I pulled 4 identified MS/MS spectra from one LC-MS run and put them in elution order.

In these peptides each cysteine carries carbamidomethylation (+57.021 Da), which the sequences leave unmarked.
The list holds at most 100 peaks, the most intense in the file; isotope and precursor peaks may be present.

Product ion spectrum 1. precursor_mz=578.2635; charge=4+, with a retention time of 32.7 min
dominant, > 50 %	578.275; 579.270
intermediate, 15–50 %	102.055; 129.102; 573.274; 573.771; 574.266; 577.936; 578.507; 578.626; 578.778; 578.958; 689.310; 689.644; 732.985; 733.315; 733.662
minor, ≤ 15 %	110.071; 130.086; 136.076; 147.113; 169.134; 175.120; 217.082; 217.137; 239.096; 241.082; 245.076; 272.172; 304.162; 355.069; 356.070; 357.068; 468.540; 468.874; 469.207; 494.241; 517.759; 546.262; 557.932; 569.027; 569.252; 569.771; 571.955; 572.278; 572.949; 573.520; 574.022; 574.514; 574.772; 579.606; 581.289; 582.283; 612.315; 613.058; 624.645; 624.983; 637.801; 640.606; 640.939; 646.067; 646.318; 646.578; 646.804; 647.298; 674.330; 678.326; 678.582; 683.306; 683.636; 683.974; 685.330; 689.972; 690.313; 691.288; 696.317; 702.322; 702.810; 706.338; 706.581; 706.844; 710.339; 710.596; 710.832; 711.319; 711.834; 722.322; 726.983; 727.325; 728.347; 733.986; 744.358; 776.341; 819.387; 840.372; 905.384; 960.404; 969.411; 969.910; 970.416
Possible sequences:
* IMKEEEEEEESKKEEEER (confidence 99%)
Mass error: +1.4 ppm
Fragment annotation: imm. E (102.055), y1 (175.120), a2 (217.137), y2 (304.162), y8 2+ (517.759), y9-H2O 2+ (573.274), y9-H2O 2+ isotope (573.771), y9 2+ (582.283), y10-H2O 2+ (637.801), y10 2+ (646.804), y16 3+ (689.310), y16 3+ isotope (689.644), y5 (691.288), y11-H2O 2+ (702.322), y11-NH3 2+ (702.810), y11 2+ (711.319), y17 3+ (732.985), y17 3+ isotope (733.315), y6 (819.387), y13 2+ (840.372), y15-H2O 2+ (960.404), y15 2+ (969.411), y15 2+ isotope (969.910), y15 2+ 2nd isotope (970.416)

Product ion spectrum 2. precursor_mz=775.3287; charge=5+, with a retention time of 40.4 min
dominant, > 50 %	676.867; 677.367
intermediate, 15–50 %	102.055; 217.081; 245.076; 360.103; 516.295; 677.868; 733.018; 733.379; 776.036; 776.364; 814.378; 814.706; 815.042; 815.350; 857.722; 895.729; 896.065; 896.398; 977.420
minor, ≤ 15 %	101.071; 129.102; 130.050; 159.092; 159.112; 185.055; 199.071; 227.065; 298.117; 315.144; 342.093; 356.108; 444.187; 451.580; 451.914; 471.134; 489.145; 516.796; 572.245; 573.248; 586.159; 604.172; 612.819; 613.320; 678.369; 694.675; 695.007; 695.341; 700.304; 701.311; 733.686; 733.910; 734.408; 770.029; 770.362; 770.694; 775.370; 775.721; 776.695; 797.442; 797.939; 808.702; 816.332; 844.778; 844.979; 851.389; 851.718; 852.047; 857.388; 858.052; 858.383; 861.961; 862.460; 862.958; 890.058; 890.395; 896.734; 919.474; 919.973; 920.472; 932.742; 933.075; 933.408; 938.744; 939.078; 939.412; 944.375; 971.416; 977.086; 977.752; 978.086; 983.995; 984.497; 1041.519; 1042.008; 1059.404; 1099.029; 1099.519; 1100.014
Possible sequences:
* WQEQQDEDEDEDEDDEDEQIPSHPPRRPSHGK (confidence 99%)
Mass error: +0.1 ppm
Fragment annotation: imm. Q (101.071), imm. E (102.055), y1-H2O (129.102), imm. W (159.092), internal DE-CO (217.081), internal DE-H2O (227.065), internal DE (245.076), b2-NH3 (298.117), b2 (315.144), internal DED-H2O (342.093), internal DED (360.103), b3 (444.187), y12 3+ (451.580), y12 3+ isotope (451.914), internal DEDE (489.145), y9 2+ (516.295), y9 2+ isotope (516.796), b4 (572.245), b4 isotope (573.248), y16 3+ (613.320), y12 2+ (676.867), y12 2+ isotope (677.367), y12 2+ 2nd isotope (677.868), y12 2+ 3rd isotope (678.369), y18 3+ (694.675), y18 3+ isotope (695.007), y18 3+ 2nd isotope (695.341), b5 (700.304), b5 isotope (701.311), y19 3+ (733.018), y14 2+ (797.442), y14 2+ isotope (797.939), y21 3+ (814.378), y21 3+ isotope (814.706), y21 3+ 2nd isotope (815.042), y22 3+ (857.388), y22 3+ isotope (857.722), y22 3+ 2nd isotope (858.052), y22 3+ 3rd isotope (858.383), y15 2+ (861.961), y15 2+ isotope (862.460), y15 2+ 2nd isotope (862.958), y23 3+ (895.729), y23 3+ isotope (896.065), y23 3+ 2nd isotope (896.398), y23 3+ 3rd isotope (896.734), y16 2+ (919.474), y16 2+ isotope (919.973), y16 2+ 2nd isotope (920.472), y24 3+ (938.744), y24 3+ isotope (939.078), y24 3+ 2nd isotope (939.412), b7 (944.375), y25 3+ (977.086), y25 3+ isotope (977.420), y25 3+ 2nd isotope (977.752), y25 3+ 3rd isotope (978.086), y17 2+ (983.995), y17 2+ isotope (984.497), b8 (1059.404), y19 2+ (1099.029)

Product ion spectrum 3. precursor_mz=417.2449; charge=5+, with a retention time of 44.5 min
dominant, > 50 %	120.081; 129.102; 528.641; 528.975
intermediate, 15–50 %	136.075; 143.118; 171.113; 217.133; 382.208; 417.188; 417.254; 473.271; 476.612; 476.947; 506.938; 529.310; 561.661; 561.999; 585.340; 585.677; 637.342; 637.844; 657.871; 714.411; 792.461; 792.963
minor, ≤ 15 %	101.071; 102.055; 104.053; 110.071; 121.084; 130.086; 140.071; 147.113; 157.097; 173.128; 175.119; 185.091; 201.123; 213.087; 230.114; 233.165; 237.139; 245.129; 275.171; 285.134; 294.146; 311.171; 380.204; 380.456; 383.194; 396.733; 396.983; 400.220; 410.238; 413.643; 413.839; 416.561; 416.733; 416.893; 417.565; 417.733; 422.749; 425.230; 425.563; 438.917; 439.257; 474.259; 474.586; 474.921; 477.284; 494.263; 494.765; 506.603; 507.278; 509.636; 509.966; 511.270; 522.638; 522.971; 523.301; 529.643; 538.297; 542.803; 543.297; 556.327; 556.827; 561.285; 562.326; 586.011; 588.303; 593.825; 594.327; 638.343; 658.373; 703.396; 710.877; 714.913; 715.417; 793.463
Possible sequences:
* QTVAVGVIKNVEKKDPTGAK (confidence 99%)
Mass error: +1.8 ppm
Fragment annotation: a1 (101.071), imm. E (102.055), y1-H2O (129.102), y1-NH3 (130.086), y1 (147.113), y2-NH3 (201.123), b2-NH3 (213.087), b2 (230.114), y5 2+ (237.139), y3 (275.171), b3-H2O (311.171), b4-H2O (382.208), b4-NH3 (383.194), b4 (400.220), parent-H2O 5+ (413.643), parent-NH3 5+ (413.839), y8 2+ (422.749), y12 3+ (438.917), y5 (473.271), y13 3+ (476.612), y13 3+ isotope (476.947), y13 3+ 2nd isotope (477.284), y14 3+ (509.636), y14 3+ isotope (509.966), y15 3+ (528.641), y15 3+ isotope (528.975), y15 3+ 2nd isotope (529.310), y15 3+ 3rd isotope (529.643), b6-H2O (538.297), y16 3+ (561.661), y16 3+ isotope (561.999), y17 3+ (585.340), y17 3+ isotope (585.677), y17 3+ 2nd isotope (586.011), y6 (588.303), y11 2+ (593.825), y11 2+ isotope (594.327), y12 2+ (657.871), y12 2+ isotope (658.373), y13 2+ (714.411), y13 2+ isotope (714.913), y13 2+ 2nd isotope (715.417), y15 2+ (792.461), y15 2+ isotope (792.963), y15 2+ 2nd isotope (793.463)

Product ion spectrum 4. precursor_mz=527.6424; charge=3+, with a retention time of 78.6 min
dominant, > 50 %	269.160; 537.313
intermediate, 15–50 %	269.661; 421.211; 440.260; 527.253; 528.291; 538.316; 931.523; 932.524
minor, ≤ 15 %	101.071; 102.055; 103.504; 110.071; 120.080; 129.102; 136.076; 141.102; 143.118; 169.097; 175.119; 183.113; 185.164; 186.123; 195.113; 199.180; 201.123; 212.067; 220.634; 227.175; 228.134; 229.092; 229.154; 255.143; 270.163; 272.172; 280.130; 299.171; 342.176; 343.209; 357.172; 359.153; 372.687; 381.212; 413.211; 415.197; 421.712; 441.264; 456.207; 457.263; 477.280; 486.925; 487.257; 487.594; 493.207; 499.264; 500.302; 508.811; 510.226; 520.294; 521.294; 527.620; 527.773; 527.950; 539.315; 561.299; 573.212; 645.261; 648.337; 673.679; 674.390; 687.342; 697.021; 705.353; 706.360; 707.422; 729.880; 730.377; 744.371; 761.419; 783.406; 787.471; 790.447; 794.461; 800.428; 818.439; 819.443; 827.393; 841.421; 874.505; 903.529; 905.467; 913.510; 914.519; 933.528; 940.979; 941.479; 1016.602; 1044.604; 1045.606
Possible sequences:
* LLGKFDLSGIPPAPR (confidence 99%)
Mass error: -2.0 ppm
Fragment annotation: imm. F (120.080), internal PA-CO (141.102), internal PA (169.097), y1 (175.119), internal LS-H2O (183.113), internal GK (186.123), internal PP (195.113), a2 (199.180), internal LS (201.123), y4 2+ (220.634), b2 (227.175), y2-NH3 (255.143), y5 2+ (269.160), y5 2+ isotope (269.661), y5 2+ 2nd isotope (270.163), y2 (272.172), y3 (343.209), y4 (440.260), y4 isotope (441.264), b9-H2O 2+ (457.263), y5 (537.313), y5 isotope (538.316), y5 2nd isotope (539.315), b6 (674.390), y7 (707.422), b7 (787.471), b8 (874.505), a9 (903.529), b9-H2O (913.510), b9-H2O isotope (914.519), b9 (931.523), b9 isotope (932.524), b9 2nd isotope (933.528), b10 (1044.604), b10 isotope (1045.606)

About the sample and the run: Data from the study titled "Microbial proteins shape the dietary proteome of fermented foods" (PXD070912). Bead-beating lysis in 5% SDS, S-Trap digestion with trypsin, 1 µg peptides on 75 cm PepMap C18 nanoLC, 140 min gradient, Orbitrap Exploris 480 DDA top-15. Recorded for this sample: material: tempeh; extract: SDS lysate, S-Trap tryptic peptides. For digestion, trypsin was used. Spectra were acquired by HCD fragmentation; the instrument was Orbitrap Exploris 480.